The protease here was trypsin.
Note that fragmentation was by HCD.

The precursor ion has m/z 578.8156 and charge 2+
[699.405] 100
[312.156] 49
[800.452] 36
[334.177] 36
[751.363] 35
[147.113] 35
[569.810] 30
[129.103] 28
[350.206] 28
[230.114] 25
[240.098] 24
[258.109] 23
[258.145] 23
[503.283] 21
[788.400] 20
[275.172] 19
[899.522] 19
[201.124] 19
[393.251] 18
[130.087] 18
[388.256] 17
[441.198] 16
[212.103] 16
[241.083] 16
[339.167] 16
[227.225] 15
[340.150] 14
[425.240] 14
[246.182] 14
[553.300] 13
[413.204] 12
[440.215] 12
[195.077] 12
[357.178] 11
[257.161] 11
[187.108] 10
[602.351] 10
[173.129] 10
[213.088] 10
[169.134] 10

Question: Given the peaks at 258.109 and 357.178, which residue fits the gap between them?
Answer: gap=99.069; residue=valine (V); residue mass=99.068

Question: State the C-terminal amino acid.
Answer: It is lysine (K).

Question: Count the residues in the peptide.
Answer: The peptide has 10 residues.

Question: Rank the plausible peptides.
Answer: QEVTPVDIQK
Estimated confidence: very strong
Could also be: nothing close

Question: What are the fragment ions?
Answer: y1-H2O+ 129.103; y1-NH3+ 130.087; y1+ 147.113; int VT-CO 173.129; int VT 201.124; a2+ 230.114; b2-H2O+ 240.098; b2-NH3+ 241.083; y2-H2O+ 257.161; b2+ 258.109; y2-NH3+ 258.145; y2+ 275.172; int PVD 312.156; b3-H2O+ 339.167; b3-NH3+ 340.150; y6++ 350.206; b3+ 357.178; y3+ 388.256; int TPVD 413.204; int PVDI 425.240; b4-H2O+ 440.215; b4-NH3+ 441.198; y4+ 503.283; int PVDIQ 553.300; p-H2O++ 569.810; y5+ 602.351; y6+ 699.405; b7-H2O+ 751.363; y7+ 800.452; y8+ 899.522

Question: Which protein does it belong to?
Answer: Tudor domain-containing protein 7A isoform X1 (tdrd7a, A0AC58I1E6), residues 963 to 972.